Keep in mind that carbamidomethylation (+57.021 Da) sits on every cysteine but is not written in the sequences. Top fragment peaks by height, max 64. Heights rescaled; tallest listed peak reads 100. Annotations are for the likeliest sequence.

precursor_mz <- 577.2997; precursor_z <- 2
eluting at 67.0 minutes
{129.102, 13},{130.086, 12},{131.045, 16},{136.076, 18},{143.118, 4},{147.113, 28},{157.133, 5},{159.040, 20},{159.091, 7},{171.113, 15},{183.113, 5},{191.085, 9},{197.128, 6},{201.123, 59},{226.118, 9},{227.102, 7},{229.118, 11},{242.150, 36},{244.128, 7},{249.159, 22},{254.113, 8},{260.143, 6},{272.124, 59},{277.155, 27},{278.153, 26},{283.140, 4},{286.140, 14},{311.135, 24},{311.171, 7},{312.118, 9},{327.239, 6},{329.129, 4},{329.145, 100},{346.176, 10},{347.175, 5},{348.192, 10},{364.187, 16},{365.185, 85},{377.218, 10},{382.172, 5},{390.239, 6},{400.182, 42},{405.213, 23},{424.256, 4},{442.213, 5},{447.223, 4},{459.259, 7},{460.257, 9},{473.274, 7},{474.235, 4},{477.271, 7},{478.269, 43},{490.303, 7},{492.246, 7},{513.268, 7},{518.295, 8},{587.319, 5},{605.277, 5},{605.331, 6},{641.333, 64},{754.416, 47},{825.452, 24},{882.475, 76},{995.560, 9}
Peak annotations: [(329.145, "b3"), (365.185, "y3"), (882.475, "y8"), (641.333, "y5"), (272.124, "b2"), (201.123, "internal-LS"), (754.416, "y6"), (478.269, "y4"), (400.182, "b4"), (242.150, "internal-LGA"), (147.113, "y1"), (277.155, "internal-LY"), (278.153, "y2"), (825.452, "y7"), (311.135, "b3-18"), (405.213, "internal-GALY"), (249.159, "internal-LY-28"), (159.040, "b1"), (136.076, "imm(Y)"), (364.187, "internal-YLS"), (131.045, "a1"), (171.113, "internal-LG"), (129.102, "y1-18"), (130.086, "y1-17"), (348.192, "internal-ALY"), (346.176, "internal-YLS-18"), (460.257, "y4-18"), (995.560, "y9"), (254.113, "b2-18"), (244.128, "a2"), (513.268, "b5"), (477.271, "internal-LYLS"), (260.143, "y2-18"), (390.239, "internal-LYL"), (347.175, "y3-18"), (183.113, "internal-LS-18"), (382.172, "b4-18"), (143.118, "internal-LG-28")]
Call: [Carbamyl]-DLGALYLSMK 99%
Modifications: carbamylation on the N-terminus
Formula: C51H84N12O16S
Monoisotopic mass: 1152.5849 Da
Intensity explained: 85%
Backbone bonds with an ion: 9 of 9
From protein: Pleckstrin (PLEK, P08567)
Observed mass: 1152.585 Da

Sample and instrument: The sample comes from Homo sapiens. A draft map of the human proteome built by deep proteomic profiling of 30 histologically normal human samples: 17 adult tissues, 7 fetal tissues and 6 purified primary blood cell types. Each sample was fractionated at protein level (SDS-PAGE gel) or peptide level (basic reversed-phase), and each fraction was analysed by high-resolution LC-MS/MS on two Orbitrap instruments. Acquired with HCD fragmentation.